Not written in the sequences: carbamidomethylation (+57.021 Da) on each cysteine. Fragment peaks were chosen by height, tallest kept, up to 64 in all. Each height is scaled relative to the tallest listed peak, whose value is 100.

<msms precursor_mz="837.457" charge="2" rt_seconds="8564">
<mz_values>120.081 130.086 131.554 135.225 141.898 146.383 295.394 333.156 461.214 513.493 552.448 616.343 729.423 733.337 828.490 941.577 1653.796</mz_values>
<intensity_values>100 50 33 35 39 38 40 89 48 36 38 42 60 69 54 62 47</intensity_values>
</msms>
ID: [Acetyl]-MFGQQVLVLNQNIK (90%)
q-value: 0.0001 | Species: Sparus aurata | Precursor neutral mass: 1672.899 Da | Residues the ladder does not order: M1-V6, N10-K14
Peak annotations: y5 (616.343); y6 (729.423); y7 (828.490); y8 (941.577); b6 (733.337); y1-17 (130.086); FGQ internal (333.156); FGQQ internal (461.214); immonium F (120.081)

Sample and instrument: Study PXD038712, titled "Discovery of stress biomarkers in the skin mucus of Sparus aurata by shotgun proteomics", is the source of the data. The sample was taken from Sparus aurata. Recorded for this sample: material: skin mucus; treatment: hypoxia. The proteins had been digested by trypsin. Which instrument? Q Exactive.